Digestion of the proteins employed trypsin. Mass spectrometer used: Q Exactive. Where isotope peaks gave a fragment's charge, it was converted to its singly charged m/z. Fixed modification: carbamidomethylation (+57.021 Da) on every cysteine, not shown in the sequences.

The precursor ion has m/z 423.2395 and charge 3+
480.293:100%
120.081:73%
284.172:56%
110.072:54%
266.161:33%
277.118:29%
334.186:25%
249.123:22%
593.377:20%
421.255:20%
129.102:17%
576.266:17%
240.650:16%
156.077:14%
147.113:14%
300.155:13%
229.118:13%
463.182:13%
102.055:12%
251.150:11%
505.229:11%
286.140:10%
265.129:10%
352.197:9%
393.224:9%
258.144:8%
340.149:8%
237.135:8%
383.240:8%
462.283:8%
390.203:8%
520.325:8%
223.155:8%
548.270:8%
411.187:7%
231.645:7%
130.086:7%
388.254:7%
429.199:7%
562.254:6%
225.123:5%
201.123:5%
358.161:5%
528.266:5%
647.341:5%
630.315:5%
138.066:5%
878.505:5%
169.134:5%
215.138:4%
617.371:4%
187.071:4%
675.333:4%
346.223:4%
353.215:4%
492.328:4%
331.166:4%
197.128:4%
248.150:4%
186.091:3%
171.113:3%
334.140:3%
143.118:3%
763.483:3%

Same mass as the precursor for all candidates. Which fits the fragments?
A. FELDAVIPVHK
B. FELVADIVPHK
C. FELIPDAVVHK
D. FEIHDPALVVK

Candidate A, FELDAVIPVHK. Matched ions (b and y): 13 for A, 9 for B, 6 for C and 4 for D.

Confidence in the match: 0.99
Assigned peaks: 147.113 -> y1, 284.172 -> y2, 383.240 -> y3, 480.293 -> y4, 240.650 -> y4²⁺, 593.377 -> y5, 763.483 -> y7, 878.505 -> y8, 277.118 -> b2, 390.203 -> b3, 505.229 -> b4, 576.266 -> b5, 675.333 -> b6, 129.102 -> y1-H2O, 130.086 -> y1-NH3, 266.161 -> y2-H2O, 462.283 -> y4-H2O, 249.123 -> a2, 548.270 -> a5, 647.341 -> a6, 143.118 -> int(AV-CO), 169.134 -> int(PV-CO), 171.113 -> int(AV), 187.071 -> int(DA), 197.128 -> int(PV), 201.123 -> int(LD-CO), 229.118 -> int(LD), 237.135 -> int(VH), 286.140 -> int(DAV), 300.155 -> int(LDA), 334.186 -> int(PVH), 340.149 -> int(ELD-H2O), 358.161 -> int(ELD), 429.199 -> int(ELDA), 102.055 -> immonium E, 110.072 -> immonium H, 120.081 -> immonium F